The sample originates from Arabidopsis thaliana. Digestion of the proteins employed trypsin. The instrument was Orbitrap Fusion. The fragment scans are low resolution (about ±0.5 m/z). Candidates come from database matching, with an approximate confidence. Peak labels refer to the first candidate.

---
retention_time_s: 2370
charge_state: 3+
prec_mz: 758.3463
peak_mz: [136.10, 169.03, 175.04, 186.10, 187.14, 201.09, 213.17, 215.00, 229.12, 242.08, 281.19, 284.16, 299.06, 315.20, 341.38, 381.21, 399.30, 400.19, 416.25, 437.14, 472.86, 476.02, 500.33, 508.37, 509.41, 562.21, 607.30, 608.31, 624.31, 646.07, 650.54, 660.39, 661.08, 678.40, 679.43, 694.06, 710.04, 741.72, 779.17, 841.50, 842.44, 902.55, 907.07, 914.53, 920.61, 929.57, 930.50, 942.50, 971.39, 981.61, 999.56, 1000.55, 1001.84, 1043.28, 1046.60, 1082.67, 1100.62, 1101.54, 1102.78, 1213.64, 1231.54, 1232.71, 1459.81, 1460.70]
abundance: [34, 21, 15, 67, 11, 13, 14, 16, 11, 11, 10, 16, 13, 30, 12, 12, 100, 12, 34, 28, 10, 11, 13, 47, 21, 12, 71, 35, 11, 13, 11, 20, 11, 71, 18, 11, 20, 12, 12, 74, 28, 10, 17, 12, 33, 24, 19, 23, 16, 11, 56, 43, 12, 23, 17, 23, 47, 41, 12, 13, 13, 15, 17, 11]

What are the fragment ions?
y1 (175.04); y3 (437.14); y4 (508.37); y5 (607.30); y6 (678.40); y7 (841.50); y8 (942.50); y9 (999.56); y9 2+ (500.33); y10 (1100.62); y11 (1231.54); y13 (1459.81); y17 2+ (929.57); b2 (186.10); b3 (315.20); b4 (416.25); y6-H2O (660.39); y9-H2O (981.61); y11-H2O (1213.64); y17-H2O 2+ (920.61); b2-NH3 (169.03); imm. Y (136.10); y4 isotope (509.41); y5 isotope (608.31); y6 isotope (679.43); y7 isotope (842.44); y10 isotope (1101.54); y13 isotope (1460.70)

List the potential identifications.
GQETPGEDPMMTGTYAVAYVR
Match confidence: 99%

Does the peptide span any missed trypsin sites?
No, none.

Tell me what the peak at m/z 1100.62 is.
Ion y10 is the peak at m/z 1100.62: the last 10 residues (TGTYAVAYVR), charge 1+.

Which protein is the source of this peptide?
Probable beta-D-xylosidase 7 (BXL7, Q9SGZ5), residues 165 to 185 (other genes whose proteins hold it: 2).